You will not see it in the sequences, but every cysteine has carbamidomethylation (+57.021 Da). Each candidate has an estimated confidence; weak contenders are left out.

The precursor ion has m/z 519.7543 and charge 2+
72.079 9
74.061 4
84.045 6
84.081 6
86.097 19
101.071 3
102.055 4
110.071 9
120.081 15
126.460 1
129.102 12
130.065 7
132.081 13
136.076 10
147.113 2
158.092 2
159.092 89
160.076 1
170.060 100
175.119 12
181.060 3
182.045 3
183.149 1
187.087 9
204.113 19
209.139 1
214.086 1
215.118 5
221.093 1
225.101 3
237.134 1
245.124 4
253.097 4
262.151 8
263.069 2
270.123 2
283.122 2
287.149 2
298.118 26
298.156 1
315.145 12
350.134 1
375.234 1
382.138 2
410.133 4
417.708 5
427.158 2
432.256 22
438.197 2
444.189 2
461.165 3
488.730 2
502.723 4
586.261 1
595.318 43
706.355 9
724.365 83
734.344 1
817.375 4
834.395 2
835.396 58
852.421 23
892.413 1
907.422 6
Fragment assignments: 175.119 y_1, 262.151 y_2, 375.234 y_3, 432.256 y_4, 595.318 y_5, 724.365 y_6, 852.421 y_7, 315.145 b_2, 444.189 b_3, 158.092 y_1-NH3, 245.124 y_2-NH3, 706.355 y_6-H2O, 835.396 y_7-NH3, 417.708 y_7-H2O 2+, 298.118 b_2-NH3, 427.158 b_3-NH3, 287.149 a_2, 221.093 internal YG, 350.134 internal EYG, 84.045 imm(E-H2O), 86.097 imm(L/I), 101.071 imm(Q), 102.055 imm(E), 136.076 imm(Y), 159.092 imm(W)
Rank 1: WQEYGISR (secure)
Elemental formula: C47H67N13O14
Calculated mass: 1037.4930 Da
Precursor mass error: +1.0 ppm
Cleavages seen: 7 of 7
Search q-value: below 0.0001
Stretches of unproven order: none

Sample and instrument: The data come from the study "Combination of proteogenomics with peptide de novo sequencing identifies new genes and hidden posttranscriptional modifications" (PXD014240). Taxon: Sordaria macrospora. Protein cleavage by trypsin.